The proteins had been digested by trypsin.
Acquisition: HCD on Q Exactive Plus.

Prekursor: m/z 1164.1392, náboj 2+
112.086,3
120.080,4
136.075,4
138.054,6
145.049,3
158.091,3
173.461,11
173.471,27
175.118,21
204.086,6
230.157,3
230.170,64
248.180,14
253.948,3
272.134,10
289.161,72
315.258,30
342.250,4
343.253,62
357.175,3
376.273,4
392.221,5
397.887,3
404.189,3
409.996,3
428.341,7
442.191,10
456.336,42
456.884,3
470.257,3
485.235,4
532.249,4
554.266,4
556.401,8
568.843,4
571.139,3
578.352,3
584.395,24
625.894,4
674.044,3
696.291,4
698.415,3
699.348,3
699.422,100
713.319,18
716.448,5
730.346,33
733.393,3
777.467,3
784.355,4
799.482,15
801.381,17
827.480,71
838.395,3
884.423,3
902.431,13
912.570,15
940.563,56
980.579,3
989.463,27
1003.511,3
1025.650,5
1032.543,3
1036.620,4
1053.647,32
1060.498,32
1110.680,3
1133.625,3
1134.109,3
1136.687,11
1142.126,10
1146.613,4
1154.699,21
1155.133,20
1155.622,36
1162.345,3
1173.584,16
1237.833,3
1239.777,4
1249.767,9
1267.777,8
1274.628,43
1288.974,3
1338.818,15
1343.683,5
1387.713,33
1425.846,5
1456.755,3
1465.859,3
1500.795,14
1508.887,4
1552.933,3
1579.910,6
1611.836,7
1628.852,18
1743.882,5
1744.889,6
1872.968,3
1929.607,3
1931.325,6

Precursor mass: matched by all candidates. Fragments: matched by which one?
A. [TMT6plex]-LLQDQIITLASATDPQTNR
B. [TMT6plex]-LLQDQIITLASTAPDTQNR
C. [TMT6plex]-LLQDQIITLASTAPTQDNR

Answer: C
Matched b and y ions by option: 23 for A, 24 for B and 26 for C.

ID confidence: 0.99
Peak assignments: 112.09: Imm-R-NH3 | 158.09: y1-NH3 | 175.12: y1 | 230.17: intact tag | 272.13: y2-NH3 | 289.16: y2 | 315.26: a1 | 343.25: b1 | 357.18: int. LQD | 404.19: y3 | 428.34: a2 | 442.19: int. PTQD | 456.34: b2 | 470.26: int. DQII | 485.24: int. LQDQ | 532.25: y4 | 556.40: a3 | 584.40: b3 | 699.42: b4 | 713.32: y6-NH3 | 730.35: y6 | 784.36: y7-NH3 | 799.48: a5 | 801.38: y7 | 827.48: b5 | 884.42: y8-H2O | 902.43: y8 | 912.57: a6 | 940.56: b6 | 989.46: y9 | 1025.65: a7 | 1036.62: b7-NH3 | 1053.65: b7 | 1060.50: y10 | 1136.69: b8-H2O | 1154.70: b8 | 1155.13: precursor-H2O++ | 1155.62: precursor-NH3++ | 1173.58: y11 | 1239.78: a9 | 1249.77: b9-H2O | 1267.78: b9 | 1274.63: y12 | 1338.82: b10 | 1387.71: y13 | 1425.85: b11 | 1500.80: y14 | 1508.89: b12-H2O | 1579.91: b13-H2O | 1611.84: y15-NH3 | 1628.85: y15 | 1743.88: y16 | 1744.89: y16 isotope